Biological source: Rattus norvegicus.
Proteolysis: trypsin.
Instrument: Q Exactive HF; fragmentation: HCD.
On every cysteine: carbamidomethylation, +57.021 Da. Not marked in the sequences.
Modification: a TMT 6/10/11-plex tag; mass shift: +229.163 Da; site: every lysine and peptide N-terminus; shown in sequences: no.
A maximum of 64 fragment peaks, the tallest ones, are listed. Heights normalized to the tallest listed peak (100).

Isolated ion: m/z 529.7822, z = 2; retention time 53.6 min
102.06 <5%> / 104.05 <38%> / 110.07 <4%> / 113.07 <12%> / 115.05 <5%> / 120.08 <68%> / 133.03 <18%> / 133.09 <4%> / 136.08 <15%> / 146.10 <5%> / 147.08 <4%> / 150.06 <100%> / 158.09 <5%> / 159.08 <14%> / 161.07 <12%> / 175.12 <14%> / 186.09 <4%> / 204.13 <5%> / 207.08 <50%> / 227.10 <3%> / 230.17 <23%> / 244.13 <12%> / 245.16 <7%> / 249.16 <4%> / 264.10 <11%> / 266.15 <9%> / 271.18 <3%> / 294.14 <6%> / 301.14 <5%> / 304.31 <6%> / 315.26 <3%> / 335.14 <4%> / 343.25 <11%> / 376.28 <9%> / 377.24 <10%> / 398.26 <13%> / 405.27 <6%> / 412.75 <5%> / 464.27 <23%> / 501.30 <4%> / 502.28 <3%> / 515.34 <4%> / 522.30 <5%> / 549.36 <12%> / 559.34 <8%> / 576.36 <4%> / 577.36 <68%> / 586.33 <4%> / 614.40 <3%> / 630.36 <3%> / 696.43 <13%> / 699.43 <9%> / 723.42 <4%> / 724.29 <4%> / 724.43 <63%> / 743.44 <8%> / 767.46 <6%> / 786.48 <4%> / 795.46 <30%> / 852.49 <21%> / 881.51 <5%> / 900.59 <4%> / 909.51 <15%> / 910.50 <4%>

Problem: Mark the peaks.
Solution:
y1 +M	150.06
y2 +G	207.08
y3 +G	264.10
y4 +A	335.14
b1 +F	377.24
b2 +S	464.27
b3 +L	577.36
b4 +F	724.43
b5 +A	795.46
b6 +G	852.49
b7 +G	909.51
b3-H2O	559.34
a3	549.36
a4	696.43
a5	767.46
a7	881.51
int(GG)	115.05
int(AGG)	186.09
immonium M	104.05
immonium F	120.08
cleaved tag	230.17

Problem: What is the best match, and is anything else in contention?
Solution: FSLFAGGM (0.99)

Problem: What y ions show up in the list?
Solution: y1, y2, y3 and y4.

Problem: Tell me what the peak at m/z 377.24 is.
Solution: The peak at m/z 377.24 belongs to b1, i.e. the first residue (F), charge 1+.

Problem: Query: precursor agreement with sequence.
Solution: The calculated m/z equals 529.7807; accordingly, the error equals +2.7 ppm.